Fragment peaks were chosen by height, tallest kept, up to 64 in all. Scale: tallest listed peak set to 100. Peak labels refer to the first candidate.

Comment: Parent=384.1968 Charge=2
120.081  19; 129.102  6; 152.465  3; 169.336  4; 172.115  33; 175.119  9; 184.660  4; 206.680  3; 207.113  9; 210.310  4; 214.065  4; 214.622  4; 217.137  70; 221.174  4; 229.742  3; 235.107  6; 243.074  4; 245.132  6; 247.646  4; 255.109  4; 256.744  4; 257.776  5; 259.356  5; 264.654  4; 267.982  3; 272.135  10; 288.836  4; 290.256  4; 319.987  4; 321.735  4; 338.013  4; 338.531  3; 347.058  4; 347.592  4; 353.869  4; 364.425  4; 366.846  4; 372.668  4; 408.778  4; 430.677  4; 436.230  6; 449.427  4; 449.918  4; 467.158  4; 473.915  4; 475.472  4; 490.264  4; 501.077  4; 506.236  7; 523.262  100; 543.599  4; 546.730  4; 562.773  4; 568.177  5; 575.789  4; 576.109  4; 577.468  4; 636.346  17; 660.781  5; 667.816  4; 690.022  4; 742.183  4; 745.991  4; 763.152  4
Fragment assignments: 523.262 y5 | 217.137 a2 | 636.346 y6 | 175.119 y1 | 506.236 y5-NH3 | 245.132 b2
Peptide matches:
1. MLYGGAR | likely

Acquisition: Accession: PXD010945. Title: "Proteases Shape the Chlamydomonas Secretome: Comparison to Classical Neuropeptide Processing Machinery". Sample organism: Chlamydomonas reinhardtii. Experimental condition: material: soluble secretome of mating gametes; extract: SDS-PAGE gel slice, tryptic digest. Digestion enzyme: trypsin. Instrument = Orbitrap Fusion.